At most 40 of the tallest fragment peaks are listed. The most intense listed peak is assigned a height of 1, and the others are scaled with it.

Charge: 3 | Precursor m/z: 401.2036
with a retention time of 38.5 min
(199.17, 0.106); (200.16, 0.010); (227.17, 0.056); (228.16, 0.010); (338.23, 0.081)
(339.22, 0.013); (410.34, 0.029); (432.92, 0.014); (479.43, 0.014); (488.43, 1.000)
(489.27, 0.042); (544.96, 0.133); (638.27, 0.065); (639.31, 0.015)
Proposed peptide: LIGVHNDDYR
Assignment confidence: 90%
PTMs: none | Monoisotopic mass: 1200.5887 Da | Error: +0.2 ppm | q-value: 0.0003 | Observed mass: 1200.589 Da | Order taken from the database: G3-V4, H5-D8, Y9-R10
Annotated peaks: 199.17 a(2), 227.17 b(2), 338.23 y(2), 410.34 y(6)^2+, 488.43 y(8)^2+, 544.96 y(9)^2+

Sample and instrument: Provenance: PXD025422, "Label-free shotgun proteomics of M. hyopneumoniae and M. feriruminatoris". Organisms in this study: Mesomycoplasma hyopneumoniae 232 and Mycoplasma feriruminatoris. Experimental condition: strain: 232; material: cells; medium: Hayflick medium without glucose with 0.5% sodium pyruvate; time: 48 h growth. Protease for the digest: trypsin. Spectra were acquired by CID fragmentation; the instrument was LTQ Orbitrap Velos. MS2 resolution: low (0.5 m/z tolerance).